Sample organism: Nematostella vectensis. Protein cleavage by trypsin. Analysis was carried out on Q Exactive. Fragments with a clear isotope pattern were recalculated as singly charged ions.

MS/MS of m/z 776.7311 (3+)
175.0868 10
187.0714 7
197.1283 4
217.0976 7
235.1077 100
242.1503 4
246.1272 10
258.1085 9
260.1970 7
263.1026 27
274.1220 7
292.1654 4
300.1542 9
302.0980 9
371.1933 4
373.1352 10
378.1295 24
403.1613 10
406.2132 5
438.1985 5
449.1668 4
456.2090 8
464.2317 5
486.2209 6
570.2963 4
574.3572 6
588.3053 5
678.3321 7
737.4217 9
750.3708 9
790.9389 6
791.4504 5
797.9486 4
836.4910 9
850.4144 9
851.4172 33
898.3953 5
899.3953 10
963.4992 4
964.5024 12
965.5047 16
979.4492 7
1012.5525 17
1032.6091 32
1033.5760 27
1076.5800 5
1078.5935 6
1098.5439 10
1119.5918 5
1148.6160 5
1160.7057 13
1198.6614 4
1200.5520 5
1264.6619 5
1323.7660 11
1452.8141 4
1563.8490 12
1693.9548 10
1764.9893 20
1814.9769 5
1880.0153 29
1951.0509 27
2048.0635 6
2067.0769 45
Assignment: DFDADALQEYKPVVYSNILK (confident, 99%)
Formula: C107H162N24O34; Theoretical neutral mass: 2327.1685 Da; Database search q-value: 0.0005; Observed mass: 2327.171 Da
Fragment matches: 187.0714 -> internal DA; 197.1283 -> internal PV; 235.1077 -> a2; 242.1503 -> internal LQ; 258.1085 -> internal QE; 260.1970 -> y2; 263.1026 -> b2; 292.1654 -> internal YK; 300.1542 -> internal DAL; 302.0980 -> internal DAD; 371.1933 -> internal LQE; 373.1352 -> internal DADA; 378.1295 -> b3; 449.1668 -> b4; 574.3572 -> y5; 737.4217 -> y6; 790.9389 -> y13++; 836.4910 -> y7; 1032.6091 -> y9; 1160.7057 -> y10; 1323.7660 -> y11; 1452.8141 -> y12; 1563.8490 -> y13-NH3; 1693.9548 -> y14; 1764.9893 -> y15; 1880.0153 -> y16; 1951.0509 -> y17; 2048.0635 -> y18-H2O